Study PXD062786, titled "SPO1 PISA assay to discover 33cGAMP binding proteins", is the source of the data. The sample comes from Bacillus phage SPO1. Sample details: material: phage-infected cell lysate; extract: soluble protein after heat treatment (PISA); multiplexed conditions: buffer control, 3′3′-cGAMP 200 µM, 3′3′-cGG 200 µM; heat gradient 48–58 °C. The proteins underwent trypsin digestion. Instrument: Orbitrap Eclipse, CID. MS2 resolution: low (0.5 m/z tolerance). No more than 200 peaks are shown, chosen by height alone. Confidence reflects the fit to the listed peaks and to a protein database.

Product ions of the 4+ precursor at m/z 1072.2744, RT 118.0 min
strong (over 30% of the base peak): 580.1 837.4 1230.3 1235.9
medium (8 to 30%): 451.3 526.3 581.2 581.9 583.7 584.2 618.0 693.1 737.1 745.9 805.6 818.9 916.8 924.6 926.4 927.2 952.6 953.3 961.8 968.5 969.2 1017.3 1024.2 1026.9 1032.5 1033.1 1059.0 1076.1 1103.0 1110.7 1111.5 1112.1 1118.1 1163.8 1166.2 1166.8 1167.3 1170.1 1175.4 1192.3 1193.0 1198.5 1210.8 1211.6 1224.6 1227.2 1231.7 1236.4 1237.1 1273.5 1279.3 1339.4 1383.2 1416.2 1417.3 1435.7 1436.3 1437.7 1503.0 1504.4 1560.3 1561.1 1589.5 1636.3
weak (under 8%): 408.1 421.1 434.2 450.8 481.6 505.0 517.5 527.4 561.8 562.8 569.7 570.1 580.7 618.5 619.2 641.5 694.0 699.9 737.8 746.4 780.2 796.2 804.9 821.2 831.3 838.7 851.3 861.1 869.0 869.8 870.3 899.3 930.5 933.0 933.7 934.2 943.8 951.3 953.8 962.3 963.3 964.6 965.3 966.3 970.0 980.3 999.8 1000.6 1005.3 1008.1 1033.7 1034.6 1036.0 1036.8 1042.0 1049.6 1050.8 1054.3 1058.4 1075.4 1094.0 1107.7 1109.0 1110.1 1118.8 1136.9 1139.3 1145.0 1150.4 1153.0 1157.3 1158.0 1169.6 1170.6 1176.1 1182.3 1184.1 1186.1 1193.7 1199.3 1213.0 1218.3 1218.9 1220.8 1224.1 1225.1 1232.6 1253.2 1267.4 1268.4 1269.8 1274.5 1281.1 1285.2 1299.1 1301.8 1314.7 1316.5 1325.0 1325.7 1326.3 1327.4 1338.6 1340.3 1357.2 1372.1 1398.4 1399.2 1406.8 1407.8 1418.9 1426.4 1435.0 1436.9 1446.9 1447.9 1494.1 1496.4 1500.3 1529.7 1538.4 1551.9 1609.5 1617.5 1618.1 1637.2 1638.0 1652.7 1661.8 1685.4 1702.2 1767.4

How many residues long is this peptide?
The peptide has 35 residues.

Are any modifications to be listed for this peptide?
Yes, it has a TMTpro tag on the N-terminus, oxidation on M6 and a TMTpro tag on K35.

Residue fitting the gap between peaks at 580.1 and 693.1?
Delta = 113.0; match: leucine or isoleucine (L/I) (residue mass 113.1).

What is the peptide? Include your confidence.
[TMTpro]-EAIQSM[Oxidation]GESYGYNTAEVAQAQQSQLDGGSQGSIEK[TMTpro]
Match probability: 99%

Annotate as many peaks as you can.
580.1  y2+
837.4  y5+
693.1  y3+
1210.8  b20++
1503.0  b25++
583.7  y9++ or b8++
1111.5  b18++
1416.2  b10+
1636.3  b12+
1560.3  b26++ or y27++
1166.2  b8+ or y9+
1175.4  b19++
1033.1  y17++
618.0  b3+
1076.1  b17++
1435.7  y25++
1118.1  y19++
965.3  y6+
980.3  b6+
1637.2  b12+ iso1
505.0  b2+
780.2  y4+
694.0  y3+ iso1
966.3  y6+ iso1

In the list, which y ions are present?
y2, y3, y4, y5, y6, y17, y19 and y25.

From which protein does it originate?
Gp11.2 (11.2, B6V2P8), residues 259 to 293.

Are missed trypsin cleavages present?
Missed sites: 0.